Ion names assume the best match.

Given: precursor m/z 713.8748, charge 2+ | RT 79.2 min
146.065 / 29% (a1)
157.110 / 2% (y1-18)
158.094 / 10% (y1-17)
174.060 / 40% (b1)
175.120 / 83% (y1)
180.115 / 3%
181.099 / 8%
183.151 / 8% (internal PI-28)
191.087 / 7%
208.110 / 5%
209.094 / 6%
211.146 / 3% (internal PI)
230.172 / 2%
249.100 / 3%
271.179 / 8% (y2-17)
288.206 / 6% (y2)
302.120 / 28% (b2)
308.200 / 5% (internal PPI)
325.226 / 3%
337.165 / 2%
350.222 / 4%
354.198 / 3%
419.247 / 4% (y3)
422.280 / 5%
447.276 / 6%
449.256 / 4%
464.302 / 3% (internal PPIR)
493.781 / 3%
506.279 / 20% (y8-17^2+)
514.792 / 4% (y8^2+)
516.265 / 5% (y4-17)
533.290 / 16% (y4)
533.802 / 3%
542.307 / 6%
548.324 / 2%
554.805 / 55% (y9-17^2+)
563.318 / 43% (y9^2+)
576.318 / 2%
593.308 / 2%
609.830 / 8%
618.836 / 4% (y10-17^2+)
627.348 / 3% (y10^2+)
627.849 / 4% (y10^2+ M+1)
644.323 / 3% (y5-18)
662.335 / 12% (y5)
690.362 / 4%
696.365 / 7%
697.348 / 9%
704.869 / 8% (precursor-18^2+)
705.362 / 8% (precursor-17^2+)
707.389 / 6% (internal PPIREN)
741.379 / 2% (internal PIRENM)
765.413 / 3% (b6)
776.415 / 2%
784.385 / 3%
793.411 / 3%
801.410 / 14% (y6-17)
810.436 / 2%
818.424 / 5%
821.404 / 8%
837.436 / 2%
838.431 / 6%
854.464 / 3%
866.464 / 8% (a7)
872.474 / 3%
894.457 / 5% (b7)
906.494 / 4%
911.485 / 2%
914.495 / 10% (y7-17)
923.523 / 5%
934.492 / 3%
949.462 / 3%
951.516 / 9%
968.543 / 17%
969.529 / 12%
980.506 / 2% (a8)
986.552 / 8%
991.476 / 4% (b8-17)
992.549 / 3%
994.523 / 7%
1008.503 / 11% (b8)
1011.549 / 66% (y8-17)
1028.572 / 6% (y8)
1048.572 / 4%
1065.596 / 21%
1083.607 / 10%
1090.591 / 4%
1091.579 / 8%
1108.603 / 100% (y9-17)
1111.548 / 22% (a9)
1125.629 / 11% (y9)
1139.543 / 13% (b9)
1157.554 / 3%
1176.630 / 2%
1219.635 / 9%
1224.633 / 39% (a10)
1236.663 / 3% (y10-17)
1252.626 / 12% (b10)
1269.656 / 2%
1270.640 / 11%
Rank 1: (ac)-MQPPIRENMLR
Probability: 0.99
Also possible: none
Formula: C60H103N19O17S2
Monoisotopic mass: 1425.7221 Da
Precursor error: +9.1 ppm
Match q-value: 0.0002
From protein: Protein-arginine deiminase type-2 (Padi2, Q08642)
Taxon: Mus musculus
Order taken from the database: P4-R6

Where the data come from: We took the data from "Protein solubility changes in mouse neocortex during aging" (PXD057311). The material is from Mus musculus. Sample details: run type: fraction series; material: neocortex; fraction: basic pH fraction 42. Digested with trypsin. Spectra from Orbitrap Exploris 480, fragmentation method HCD.